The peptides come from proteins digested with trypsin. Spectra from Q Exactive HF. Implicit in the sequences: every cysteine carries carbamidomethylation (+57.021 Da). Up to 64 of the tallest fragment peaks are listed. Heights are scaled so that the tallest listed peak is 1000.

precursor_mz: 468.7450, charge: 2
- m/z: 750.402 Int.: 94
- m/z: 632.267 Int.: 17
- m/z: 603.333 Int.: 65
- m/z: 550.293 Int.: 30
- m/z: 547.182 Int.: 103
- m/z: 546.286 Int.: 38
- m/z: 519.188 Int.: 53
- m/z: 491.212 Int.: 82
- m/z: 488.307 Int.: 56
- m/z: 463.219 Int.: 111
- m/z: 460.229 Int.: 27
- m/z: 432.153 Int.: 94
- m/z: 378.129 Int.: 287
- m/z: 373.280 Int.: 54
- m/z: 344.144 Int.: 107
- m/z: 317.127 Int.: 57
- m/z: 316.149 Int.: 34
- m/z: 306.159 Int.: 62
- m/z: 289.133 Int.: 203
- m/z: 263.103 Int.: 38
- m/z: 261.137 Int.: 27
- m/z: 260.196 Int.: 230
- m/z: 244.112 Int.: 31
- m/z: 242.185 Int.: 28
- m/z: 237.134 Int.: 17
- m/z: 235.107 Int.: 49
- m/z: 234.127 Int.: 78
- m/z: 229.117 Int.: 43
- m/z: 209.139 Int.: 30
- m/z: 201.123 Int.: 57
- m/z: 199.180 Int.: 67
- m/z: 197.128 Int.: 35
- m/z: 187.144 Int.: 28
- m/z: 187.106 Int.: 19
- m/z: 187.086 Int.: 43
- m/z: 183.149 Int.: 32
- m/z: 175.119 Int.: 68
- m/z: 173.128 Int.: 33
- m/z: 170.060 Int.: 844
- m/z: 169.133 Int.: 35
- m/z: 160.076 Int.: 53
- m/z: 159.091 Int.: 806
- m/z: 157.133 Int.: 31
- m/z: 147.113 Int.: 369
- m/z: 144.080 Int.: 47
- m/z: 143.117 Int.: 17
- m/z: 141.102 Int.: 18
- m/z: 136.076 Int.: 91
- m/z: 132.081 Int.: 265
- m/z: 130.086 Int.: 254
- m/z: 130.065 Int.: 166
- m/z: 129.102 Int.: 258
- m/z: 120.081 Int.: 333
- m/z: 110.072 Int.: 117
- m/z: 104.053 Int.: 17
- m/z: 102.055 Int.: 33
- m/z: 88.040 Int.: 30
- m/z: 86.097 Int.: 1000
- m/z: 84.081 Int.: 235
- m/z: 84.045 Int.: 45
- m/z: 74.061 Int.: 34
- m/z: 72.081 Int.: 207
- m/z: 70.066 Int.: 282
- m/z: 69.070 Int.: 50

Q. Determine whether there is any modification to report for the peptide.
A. The answer is no.

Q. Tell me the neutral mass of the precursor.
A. 935.475 Da, which is the difference m/z − 1.00728 multiplied by 2.

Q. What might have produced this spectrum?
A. {"WFDDIIK": 0.99}

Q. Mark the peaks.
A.
immonium K-NH3	84.081
immonium L/I	86.097
immonium D	88.040
immonium F	120.081
y1-H2O	129.102
y1-NH3	130.086
y1	147.113
immonium W	159.091
int. DI-CO	201.123
int. DI	229.117
int. FD-CO	235.107
y2-H2O	242.185
y2	260.196
int. FD	263.103
a2	306.159
int. DDI	344.144
y3	373.280
int. FDD	378.129
precursor-NH3^2+	460.229
y4	488.307
int. FDDI	491.212
y5	603.333
y6	750.402

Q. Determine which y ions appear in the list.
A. y1, y2, y3, y4, y5 and y6.

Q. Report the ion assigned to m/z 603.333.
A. m/z 603.333 corresponds to y5, i.e. the last 5 residues (DDIIK), charge 1+.

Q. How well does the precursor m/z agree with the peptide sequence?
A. m/z calculated: 468.7449. Resulting error: +0.2 ppm.